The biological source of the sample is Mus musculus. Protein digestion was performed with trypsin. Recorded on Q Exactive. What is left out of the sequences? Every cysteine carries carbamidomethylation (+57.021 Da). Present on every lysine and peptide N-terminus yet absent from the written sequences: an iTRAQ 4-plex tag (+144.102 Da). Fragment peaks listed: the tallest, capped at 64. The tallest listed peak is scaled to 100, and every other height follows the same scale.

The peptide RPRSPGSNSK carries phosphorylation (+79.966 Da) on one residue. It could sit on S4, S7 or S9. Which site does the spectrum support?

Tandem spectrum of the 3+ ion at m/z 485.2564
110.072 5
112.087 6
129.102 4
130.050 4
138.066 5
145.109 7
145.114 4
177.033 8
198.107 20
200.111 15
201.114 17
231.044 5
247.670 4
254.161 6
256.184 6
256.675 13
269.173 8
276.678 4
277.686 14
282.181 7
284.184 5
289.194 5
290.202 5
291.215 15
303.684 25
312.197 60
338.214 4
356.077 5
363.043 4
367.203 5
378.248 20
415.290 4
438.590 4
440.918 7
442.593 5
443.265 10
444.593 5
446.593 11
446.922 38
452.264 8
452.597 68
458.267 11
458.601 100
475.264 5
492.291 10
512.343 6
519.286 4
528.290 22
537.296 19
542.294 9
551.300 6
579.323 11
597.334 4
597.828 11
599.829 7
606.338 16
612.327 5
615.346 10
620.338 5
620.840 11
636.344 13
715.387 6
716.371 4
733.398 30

Site = S4; peptide = RPRS[Phospho]PGSNSK. The evidence from y4 at 579.323, y5 at 636.344 and y6 at 733.398 fits S4 and not S7. Checked against y2 at 378.248, y5 at 636.344 and y6 at 733.398: S4 fits, no fit for S9.

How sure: 99%
Fragment assignments:
y1 291.215
y2 378.248
y3 492.291
y4 579.323
y5 636.344
y6 733.398
y6^2 367.203
b3^2 277.686
y3-17 475.264
y6-18 715.387
y6-17 716.371
y9-98^2 528.290
b3-17^2 269.173
b4-98^2 312.197
precursor-98^3 452.597
imm R-17 112.087
intact tag 145.109